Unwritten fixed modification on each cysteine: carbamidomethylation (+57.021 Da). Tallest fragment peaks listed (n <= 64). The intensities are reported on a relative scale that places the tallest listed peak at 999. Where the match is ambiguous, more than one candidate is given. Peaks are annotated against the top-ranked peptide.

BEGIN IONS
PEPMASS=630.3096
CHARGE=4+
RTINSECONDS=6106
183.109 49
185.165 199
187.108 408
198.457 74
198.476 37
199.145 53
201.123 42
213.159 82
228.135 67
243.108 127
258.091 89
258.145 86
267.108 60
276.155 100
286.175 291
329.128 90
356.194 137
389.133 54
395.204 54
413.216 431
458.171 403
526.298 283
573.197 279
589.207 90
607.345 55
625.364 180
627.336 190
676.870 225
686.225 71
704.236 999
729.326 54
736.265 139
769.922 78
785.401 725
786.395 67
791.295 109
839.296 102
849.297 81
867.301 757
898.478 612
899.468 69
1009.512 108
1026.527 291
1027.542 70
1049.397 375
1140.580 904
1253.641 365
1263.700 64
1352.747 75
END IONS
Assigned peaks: 276.155 is y2, 413.216 is y3, 526.298 is y4, 625.364 is y5, 785.401 is y6, 898.478 is y7, 1026.527 is y8, 1140.580 is y9, 627.336 is y10^2+, 1352.747 is y11, 676.870 is y11^2+, 769.922 is y13^2+, 389.133 is b3, 589.207 is b5, 704.236 is b6, 867.301 is b7, 258.145 is y2-H2O, 395.204 is y3-H2O, 1009.512 is y8-NH3, 899.468 is y15-NH3^2+, 686.225 is b6-H2O, 849.297 is b7-H2O, 1049.397 is b9-H2O, 185.165 is VL-CO internal, 187.108 is SV internal, 199.145 is VV internal, 201.123 is LS internal, 213.159 is VL internal, 228.135 is LN internal, 243.108 is NQ internal, 258.091 is PC internal, 267.108 is HE internal, 286.175 is SVV internal, 329.128 is PCA internal, 356.194 is LNQ internal, 458.171 is PCAE internal, 573.197 is PCAED internal, 736.265 is PCAEDY internal
Sequences that fit:
#1 MPCAEDYLSVVLNQLCVLHEK - 99%
Modifications: only the fixed ones; Monoisotopic mass: 2517.2066 Da; Matched intensity: 90%; Backbone bonds with an ion: 15 of 20; Protein's organism: Homo sapiens; Order not shown by the fragments: M1-C3, A4-E5, S9-V10, E20-K21

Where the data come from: Derived from Sordaria macrospora. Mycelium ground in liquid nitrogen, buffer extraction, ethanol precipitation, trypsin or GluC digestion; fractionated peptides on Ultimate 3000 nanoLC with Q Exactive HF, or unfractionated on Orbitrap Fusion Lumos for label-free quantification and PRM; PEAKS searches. Sample conditions: strain: R19027 (wild type); genotype: wild type; genome: PRJNA391581; material: mycelium; time: 7 days; medium: BMM liquid medium; method: trypsin digestion, pH 8. The sample was digested using trypsin.